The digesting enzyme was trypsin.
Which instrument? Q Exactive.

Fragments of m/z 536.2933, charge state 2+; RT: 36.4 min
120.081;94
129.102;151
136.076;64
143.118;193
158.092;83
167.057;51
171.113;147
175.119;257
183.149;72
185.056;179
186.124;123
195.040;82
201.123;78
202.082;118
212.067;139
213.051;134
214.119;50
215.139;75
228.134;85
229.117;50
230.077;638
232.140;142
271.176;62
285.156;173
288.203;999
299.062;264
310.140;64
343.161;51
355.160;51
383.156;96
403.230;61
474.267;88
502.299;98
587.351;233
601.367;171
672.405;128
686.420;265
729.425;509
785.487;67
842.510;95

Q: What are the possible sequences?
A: DNLGAVVDLR
Estimated confidence: high
Also possible: nothing close

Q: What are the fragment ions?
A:
143.118,int. LG-CO
158.092,y1-NH3
171.113,int. LG
175.119,y1
201.123,int. DL-CO
202.082,a2
212.067,b2-H2O
213.051,b2-NH3
228.134,int. NL
229.117,int. DL
230.077,b2
271.176,y2-NH3
285.156,int. NLG
288.203,y2
343.161,b3
383.156,b4-NH3
403.230,y3
502.299,y4
601.367,y5
672.405,y6
729.425,y7
842.510,y8

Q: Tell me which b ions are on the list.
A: b2 and b3.

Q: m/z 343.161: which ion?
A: The ion b3 gives the peak at m/z 343.161; it corresponds to the first 3 residues (DNL), charge 1+.

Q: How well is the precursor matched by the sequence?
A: The mass error is 0.0 ppm, as the calculated m/z is 536.2933.